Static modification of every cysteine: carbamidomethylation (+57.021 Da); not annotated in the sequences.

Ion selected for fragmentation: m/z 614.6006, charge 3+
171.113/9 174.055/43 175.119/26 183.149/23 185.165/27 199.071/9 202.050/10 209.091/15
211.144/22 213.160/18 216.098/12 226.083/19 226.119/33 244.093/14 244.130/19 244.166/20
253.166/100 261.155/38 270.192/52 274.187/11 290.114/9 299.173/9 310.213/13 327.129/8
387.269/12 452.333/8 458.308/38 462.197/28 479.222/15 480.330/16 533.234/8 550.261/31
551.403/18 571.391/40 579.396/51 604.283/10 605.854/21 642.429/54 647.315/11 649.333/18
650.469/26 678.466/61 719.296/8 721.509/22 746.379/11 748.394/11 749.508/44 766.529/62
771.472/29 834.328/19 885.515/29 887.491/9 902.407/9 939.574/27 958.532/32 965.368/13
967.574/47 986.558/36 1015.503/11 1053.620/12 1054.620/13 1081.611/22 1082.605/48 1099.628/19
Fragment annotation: 244.166 [y2+]; 834.328 [y7+]; 965.368 [y8+]; 746.379 [b7+]; 647.315 [b6+]; 604.283 [y5+]; 719.296 [y6+]; 533.234 [y4+]
Peptide candidates: {"GNKFEAVMMDDACEPK": "90%"}
Theoretical neutral mass: 1840.7794 Da | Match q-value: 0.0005 | Organism: Cupriavidus metallidurans

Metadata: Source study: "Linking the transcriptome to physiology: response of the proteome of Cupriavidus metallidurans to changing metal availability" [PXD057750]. The sample is from Cupriavidus metallidurans CH34. The sample: medium: Tris-buffered mineral salt medium with sodium gluconate. Digestion enzyme: trypsin. Measured on Orbitrap Exploris 480 (HCD).